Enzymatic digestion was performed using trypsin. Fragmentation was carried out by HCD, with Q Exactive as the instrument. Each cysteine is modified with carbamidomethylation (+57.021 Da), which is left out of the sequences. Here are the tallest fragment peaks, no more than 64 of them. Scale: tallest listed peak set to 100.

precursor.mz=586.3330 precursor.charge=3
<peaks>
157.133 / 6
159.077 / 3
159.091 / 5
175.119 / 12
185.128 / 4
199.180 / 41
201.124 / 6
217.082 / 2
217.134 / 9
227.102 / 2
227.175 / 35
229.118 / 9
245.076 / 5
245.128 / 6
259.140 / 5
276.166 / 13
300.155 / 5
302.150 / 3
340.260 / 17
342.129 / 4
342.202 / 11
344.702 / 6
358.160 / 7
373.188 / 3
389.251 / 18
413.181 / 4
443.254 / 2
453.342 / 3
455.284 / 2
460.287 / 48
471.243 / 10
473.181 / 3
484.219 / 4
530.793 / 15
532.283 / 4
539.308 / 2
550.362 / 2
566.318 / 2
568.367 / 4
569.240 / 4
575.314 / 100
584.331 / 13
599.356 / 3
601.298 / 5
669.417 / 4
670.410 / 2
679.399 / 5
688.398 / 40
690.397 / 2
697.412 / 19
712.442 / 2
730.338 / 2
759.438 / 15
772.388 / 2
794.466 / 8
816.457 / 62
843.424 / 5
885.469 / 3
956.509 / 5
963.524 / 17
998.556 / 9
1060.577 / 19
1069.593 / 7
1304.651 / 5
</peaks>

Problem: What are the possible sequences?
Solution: LLLLDEPFGALDALTR
Probability correct: 99%

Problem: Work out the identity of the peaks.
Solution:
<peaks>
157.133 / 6 [internal-AL-CO]
159.077 / 3 [unassigned]
159.091 / 5 [unassigned]
175.119 / 12 [y1]
185.128 / 4 [internal-AL]
199.180 / 41 [a2]
201.124 / 6 [internal-LD-CO]
217.082 / 2 [internal-DE-CO]
217.134 / 9 [internal-PF-CO]
227.102 / 2 [internal-EP]
227.175 / 35 [b2]
229.118 / 9 [internal-LD]
245.076 / 5 [internal-DE]
245.128 / 6 [internal-PF]
259.140 / 5 [y2-NH3]
276.166 / 13 [y2]
300.155 / 5 [internal-ALD]
302.150 / 3 [internal-PFG]
340.260 / 17 [b3]
342.129 / 4 [internal-DEP]
342.202 / 11 [internal-LLD]
344.702 / 6 [y6 2+]
358.160 / 7 [internal-LDE]
373.188 / 3 [internal-PFGA]
389.251 / 18 [y3]
413.181 / 4 [unassigned]
443.254 / 2 [unassigned]
453.342 / 3 [b4]
455.284 / 2 [internal-LLLD]
460.287 / 48 [y4]
471.243 / 10 [internal-LLDE]
473.181 / 3 [unassigned]
484.219 / 4 [unassigned]
530.793 / 15 [y10 2+]
532.283 / 4 [unassigned]
539.308 / 2 [unassigned]
550.362 / 2 [b5-H2O]
566.318 / 2 [unassigned]
568.367 / 4 [b5]
569.240 / 4 [unassigned]
575.314 / 100 [y5]
584.331 / 13 [unassigned]
599.356 / 3 [unassigned]
601.298 / 5 [internal-PFGALD]
669.417 / 4 [a6]
670.410 / 2 [unassigned]
679.399 / 5 [b6-H2O]
688.398 / 40 [y6]
690.397 / 2 [unassigned]
697.412 / 19 [b6]
712.442 / 2 [unassigned]
730.338 / 2 [unassigned]
759.438 / 15 [y7]
772.388 / 2 [unassigned]
794.466 / 8 [b7]
816.457 / 62 [y8]
843.424 / 5 [unassigned]
885.469 / 3 [unassigned]
956.509 / 5 [unassigned]
963.524 / 17 [y9]
998.556 / 9 [b9]
1060.577 / 19 [y10]
1069.593 / 7 [b10]
1304.651 / 5 [y12]
</peaks>

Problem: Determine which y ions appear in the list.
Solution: y1, y2, y3, y4, y5, y6, y7, y8, y9, y10 and y12.

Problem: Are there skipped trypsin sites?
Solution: Count: 0.

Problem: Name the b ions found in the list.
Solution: b2, b3, b4, b5, b6, b7, b9 and b10.

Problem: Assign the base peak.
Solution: For m/z 575.314, the assignment is y5: the last 5 residues (DALTR), charge 1+.